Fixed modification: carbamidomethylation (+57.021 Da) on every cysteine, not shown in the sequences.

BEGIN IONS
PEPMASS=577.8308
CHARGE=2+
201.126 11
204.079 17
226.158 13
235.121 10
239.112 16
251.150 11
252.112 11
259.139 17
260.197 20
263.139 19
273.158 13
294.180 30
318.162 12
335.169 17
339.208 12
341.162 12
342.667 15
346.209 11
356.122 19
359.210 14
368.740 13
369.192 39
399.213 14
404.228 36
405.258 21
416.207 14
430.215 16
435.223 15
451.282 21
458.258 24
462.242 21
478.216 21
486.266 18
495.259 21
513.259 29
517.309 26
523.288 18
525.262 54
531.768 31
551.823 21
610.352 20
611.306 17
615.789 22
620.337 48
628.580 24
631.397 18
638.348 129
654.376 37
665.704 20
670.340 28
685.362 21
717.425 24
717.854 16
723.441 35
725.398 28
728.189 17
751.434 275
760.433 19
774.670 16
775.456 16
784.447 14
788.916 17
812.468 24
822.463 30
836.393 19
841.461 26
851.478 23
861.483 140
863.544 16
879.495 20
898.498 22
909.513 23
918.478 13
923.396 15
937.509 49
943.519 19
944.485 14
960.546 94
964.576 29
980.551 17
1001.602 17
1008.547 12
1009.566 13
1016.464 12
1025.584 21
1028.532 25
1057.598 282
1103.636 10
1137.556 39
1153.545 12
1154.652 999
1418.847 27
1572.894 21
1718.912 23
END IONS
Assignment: PPVSGSIIWAK
Certainty: 0.99
Next best: n/a
Mass error: -2.2 ppm
Explained intensity: 62%
Bond coverage: 9 of 10
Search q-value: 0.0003
Protein: Cytoplasmic dynein 1 heavy chain 1 (Dync1h1, Q9JHU4)
Location: 640-650
Taxon: Mus musculus
Termini: one end was not made by the enzyme
Peak identities:
precursor: 1154.65
y10: 1057.60
b8: 751.43
y8: 861.48
b7: 638.35
y9: 960.55
b6: 525.26
b9: 937.51
b7-H2O: 620.34
y3: 404.23
a8: 723.44
b3: 294.18
y4: 517.31
y6: 717.43
a9: 909.51
a7: 610.35
y9-NH3: 943.52
a10: 980.55
b10: 1008.55

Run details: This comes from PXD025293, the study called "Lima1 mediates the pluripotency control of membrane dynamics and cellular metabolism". The sample is from Mus musculus. Sample conditions: treatment: proximity-dependent biotinylation of Lima1 interactors; extract: anti-biotin antibody enrichment of biotinylated peptides. Digested with trypsin. Instrument: timsTOF Pro. These are deconvoluted peaks, so an ion of higher charge, the precursor included, can appear at its 1+ m/z.